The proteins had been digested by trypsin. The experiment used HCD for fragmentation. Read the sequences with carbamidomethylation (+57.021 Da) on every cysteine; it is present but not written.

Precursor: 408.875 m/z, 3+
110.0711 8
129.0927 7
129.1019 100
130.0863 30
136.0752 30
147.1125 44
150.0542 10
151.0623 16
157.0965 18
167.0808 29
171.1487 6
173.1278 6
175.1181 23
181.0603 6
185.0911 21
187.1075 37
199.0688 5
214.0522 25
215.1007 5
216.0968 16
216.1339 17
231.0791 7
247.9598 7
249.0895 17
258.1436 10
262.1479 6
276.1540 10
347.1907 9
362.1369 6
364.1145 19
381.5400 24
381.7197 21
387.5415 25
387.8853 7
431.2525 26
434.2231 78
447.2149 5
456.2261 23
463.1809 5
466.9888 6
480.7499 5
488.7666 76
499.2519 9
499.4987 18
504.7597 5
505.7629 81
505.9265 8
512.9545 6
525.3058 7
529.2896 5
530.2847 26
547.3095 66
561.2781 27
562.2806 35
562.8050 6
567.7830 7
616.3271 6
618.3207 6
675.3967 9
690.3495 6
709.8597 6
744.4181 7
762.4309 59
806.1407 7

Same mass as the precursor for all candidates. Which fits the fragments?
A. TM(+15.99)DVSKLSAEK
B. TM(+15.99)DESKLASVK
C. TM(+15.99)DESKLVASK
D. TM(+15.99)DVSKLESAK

Answer: A

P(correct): 99%
Peaks accounted for: 129.10 = y1-H2O; 130.09 = y1-NH3; 147.11 = y1; 185.09 = b2-CH4SO; 187.11 = int(VS); 215.10 = int(DV); 216.13 = int(SK); 231.08 = b2-H2O; 249.09 = b2; 258.14 = y2-H2O; 276.15 = y2; 347.19 = y3; 362.14 = int(M(+15.99)DV); 364.11 = b3; 381.72 = y7^2+; 387.54 = precursor-CH4SO^3+; 431.25 = y8^2+; 434.22 = y4; 463.18 = b4; 488.77 = y9^2+; 529.29 = y5-H2O; 530.28 = y5-NH3; 547.31 = y5; 562.28 = y10^2+; 675.40 = y6; 744.42 = y7-H2O; 762.43 = y7